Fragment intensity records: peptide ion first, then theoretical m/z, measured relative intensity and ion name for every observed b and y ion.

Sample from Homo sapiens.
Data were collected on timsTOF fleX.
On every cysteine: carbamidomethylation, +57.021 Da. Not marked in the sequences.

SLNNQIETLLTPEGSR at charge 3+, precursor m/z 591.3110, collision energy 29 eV
545.268 59 y(5)
557.268 68 b(5)
872.484 65 y(8)
900.442 25 b(8)
973.531 17 y(9)
1013.526 64 b(9)
1102.574 19 y(10)
1126.610 58 b(10)
1215.658 100 y(11)

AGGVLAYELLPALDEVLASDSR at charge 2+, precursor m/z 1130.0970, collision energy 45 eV
874.467 37 b(9)
876.442 17 y(8)
987.551 100 b(10)
991.469 20 y(9)
1084.604 20 b(11)
1104.553 28 y(10)
1272.643 7 y(12)

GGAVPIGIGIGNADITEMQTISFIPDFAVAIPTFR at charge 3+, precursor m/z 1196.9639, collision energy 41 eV
874.515 100 y(8)
1192.632 63 b(14)
1233.663 51 y(11)

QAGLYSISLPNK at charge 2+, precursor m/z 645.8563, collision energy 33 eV
733.388 76 b(7)
820.420 62 b(8)
921.504 100 y(8)
933.504 35 b(9)
1034.588 15 y(9)
1091.609 52 y(10)
1162.647 41 y(11)

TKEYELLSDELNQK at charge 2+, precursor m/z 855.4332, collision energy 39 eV
631.341 90 y(5)
833.400 50 y(7)
877.467 58 b(7)
946.484 100 y(8)
964.499 23 b(8)
1079.526 94 b(9)

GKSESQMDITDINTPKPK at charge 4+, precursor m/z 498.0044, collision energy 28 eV
748.329 23 b(7)
809.375 26 b(15)²⁺
863.356 45 b(8)
912.515 48 y(8)
1013.563 100 y(9)
1126.647 64 y(10)

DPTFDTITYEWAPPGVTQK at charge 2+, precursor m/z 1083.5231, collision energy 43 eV
790.362 100 b(7)
797.452 44 y(8)
891.409 94 b(8)
983.531 90 y(9)
1054.473 67 b(9)
1112.573 56 y(10)

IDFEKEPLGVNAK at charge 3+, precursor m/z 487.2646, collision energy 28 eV
827.462 53 y(8)
859.420 10 b(7)
955.557 13 y(9)
1029.525 45 b(9)
1084.600 100 y(10)

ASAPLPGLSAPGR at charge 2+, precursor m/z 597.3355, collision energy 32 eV
754.421 7 y(8)
865.478 10 b(10)
867.505 15 y(9)
964.557 100 y(10)
1019.552 5 b(12)
1035.595 17 y(11)
1122.627 5 y(12)

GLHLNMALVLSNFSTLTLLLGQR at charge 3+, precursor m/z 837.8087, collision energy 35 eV
705.882 42 b(13)²⁺
850.460 27 b(8)
906.987 17 b(17)²⁺
913.583 14 y(8)
949.529 44 b(9)
963.529 79 b(18)²⁺
1014.631 62 y(9)
1020.072 100 b(19)²⁺
1062.613 46 b(10)
1076.614 59 b(20)²⁺
1101.663 63 y(10)

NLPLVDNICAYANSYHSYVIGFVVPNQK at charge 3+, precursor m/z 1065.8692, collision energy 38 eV
879.493 61 b(8)
923.433 16 b(16)²⁺
926.473 67 y(16)²⁺
966.949 58 b(17)²⁺
1001.578 45 y(9)
1039.524 52 b(9)
1043.523 72 y(18)²⁺
1098.015 100 b(19)²⁺
1350.742 36 y(12)

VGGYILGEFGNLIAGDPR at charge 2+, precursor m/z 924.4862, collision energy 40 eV
855.468 100 y(8)
912.490 85 y(9)
936.483 80 b(9)
993.504 80 b(10)
1059.558 89 y(10)
1107.547 93 b(11)
1245.622 55 y(12)

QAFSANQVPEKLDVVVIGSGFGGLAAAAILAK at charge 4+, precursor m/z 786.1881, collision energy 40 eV
747.342 11 b(7)
764.394 31 b(14)²⁺
841.551 43 y(9)
846.410 21 b(8)
863.462 22 b(16)²⁺
898.572 49 y(10)
920.004 100 b(17)²⁺
948.515 59 b(18)²⁺
955.594 75 y(11)
1102.662 25 y(12)
1159.683 68 y(13)
1246.715 36 y(14)

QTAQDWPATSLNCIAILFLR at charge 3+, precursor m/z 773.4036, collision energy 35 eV
661.440 30 y(5)
732.477 29 y(6)
845.561 59 y(7)
887.987 50 y(15)²⁺
898.405 44 b(8)
999.453 29 b(9)
1005.591 66 y(8)
1086.485 26 b(10)
1119.634 100 y(9)